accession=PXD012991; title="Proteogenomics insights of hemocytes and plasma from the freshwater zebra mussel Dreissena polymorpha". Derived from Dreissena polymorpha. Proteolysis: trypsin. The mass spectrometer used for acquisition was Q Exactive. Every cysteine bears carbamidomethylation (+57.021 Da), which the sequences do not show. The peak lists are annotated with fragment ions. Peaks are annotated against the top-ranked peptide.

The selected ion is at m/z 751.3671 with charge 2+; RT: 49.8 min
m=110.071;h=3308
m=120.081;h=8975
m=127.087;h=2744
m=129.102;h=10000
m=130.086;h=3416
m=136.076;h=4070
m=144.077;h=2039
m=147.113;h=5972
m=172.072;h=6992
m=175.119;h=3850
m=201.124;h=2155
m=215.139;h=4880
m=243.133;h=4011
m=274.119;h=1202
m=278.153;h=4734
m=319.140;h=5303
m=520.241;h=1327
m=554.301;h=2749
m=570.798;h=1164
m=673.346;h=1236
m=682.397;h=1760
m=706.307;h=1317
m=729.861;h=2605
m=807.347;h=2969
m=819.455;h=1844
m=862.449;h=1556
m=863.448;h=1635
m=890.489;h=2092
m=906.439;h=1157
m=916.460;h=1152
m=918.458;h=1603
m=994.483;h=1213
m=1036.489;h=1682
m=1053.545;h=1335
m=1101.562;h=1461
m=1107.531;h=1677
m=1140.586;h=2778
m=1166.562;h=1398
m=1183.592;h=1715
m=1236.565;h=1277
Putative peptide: no peptide assigned
Measured neutral mass: 1500.720 Da